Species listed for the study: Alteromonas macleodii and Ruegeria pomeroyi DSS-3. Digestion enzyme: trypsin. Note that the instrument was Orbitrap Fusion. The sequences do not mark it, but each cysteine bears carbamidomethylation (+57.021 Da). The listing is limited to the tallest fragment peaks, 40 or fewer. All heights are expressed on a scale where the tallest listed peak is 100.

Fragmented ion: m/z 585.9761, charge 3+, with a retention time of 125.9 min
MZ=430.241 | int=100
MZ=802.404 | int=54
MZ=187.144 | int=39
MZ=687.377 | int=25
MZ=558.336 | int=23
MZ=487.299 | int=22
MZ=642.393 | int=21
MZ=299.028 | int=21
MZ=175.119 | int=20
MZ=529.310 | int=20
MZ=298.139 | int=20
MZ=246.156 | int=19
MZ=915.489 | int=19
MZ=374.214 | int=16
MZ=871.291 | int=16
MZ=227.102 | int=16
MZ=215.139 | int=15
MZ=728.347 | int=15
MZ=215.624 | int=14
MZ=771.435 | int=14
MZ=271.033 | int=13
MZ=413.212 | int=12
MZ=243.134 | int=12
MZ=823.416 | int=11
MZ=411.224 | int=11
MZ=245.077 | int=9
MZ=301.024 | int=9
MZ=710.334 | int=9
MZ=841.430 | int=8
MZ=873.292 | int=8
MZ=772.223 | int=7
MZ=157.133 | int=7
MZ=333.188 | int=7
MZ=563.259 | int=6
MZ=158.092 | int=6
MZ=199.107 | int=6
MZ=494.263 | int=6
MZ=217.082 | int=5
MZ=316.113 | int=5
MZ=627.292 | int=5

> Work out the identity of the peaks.
175.119 = y1 +R | 246.156 = y2 +A | 374.214 = y3 +Q | 487.299 = y4 +I | 558.336 = y5 +A | 687.377 = y6 +E | 802.404 = y7 +D | 915.489 = y8 +I | 215.139 = b2 +TI | 728.347 = b7 | 841.430 = b8 +L | 158.092 = y1-NH3 | 710.334 = b7-H2O | 823.416 = b8-H2O | 187.144 = a2 | 199.107 = int(PE-CO) | 217.082 = int(TD) | 227.102 = int(PE) | 245.077 = int(DE) | 298.139 = int(PEA) | 316.113 = int(DEA) | 411.224 = int(PEAL)

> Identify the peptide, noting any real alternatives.
1. TITDPEALIDEAIQAR - 99%

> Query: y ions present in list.
y1, y2, y3, y4, y5, y6, y7 and y8.

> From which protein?
Isethionate dissimilation regulator (iseR, Q5LQX7, Ruegeria pomeroyi), residues 175 to 190.

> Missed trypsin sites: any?
Missed cleavages: none.

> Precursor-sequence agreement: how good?
Error in ppm: +0.8 (calculated m/z 585.9756).